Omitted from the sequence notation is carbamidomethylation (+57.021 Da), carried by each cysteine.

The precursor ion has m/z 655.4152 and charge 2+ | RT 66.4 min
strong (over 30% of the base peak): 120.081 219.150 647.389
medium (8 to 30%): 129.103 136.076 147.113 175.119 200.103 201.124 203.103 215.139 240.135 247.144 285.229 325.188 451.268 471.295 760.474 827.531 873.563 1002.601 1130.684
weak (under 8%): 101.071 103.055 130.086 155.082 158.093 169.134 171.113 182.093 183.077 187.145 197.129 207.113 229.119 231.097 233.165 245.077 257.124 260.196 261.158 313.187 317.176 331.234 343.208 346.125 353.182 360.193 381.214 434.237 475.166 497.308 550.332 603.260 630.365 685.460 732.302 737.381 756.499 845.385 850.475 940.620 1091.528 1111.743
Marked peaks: [(147.113, "y(1)"), (260.196, "y(2)"), (331.234, "y(3)"), (685.460, "y(7)"), (756.499, "y(8)"), (827.531, "y(9)"), (940.620, "y(10)"), (200.103, "b(2)"), (257.124, "b(3)"), (129.103, "y(1)-H2O"), (130.086, "y(1)-NH3"), (182.093, "b(2)-H2O"), (183.077, "b(2)-NH3"), (353.182, "b(4)-NH3"), (101.071, "a(1)")]
Sequence: QAGILAAAGLIALK [90%]
Molecular formula: C60H108N16O16
Precursor error: +2.2 ppm
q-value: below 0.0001
Observed mass: 1308.816 Da
Residues whose order the peaks leave open: Q1-A2, A8-I11
Probable co-eluting peptide: VFITEDEKELLPVYLR [z=3] - y(1) 175.119, b(2) 247.144, y(3) 451.268, y(4) 550.332, y(5) 647.389, y(6) 760.474, y(8) 1002.601, b(9) 1091.528

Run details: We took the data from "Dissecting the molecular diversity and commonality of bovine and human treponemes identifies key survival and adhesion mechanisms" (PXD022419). Conditions of this sample: material: cell pellet. The digesting enzyme was trypsin. Which instrument? Q Exactive.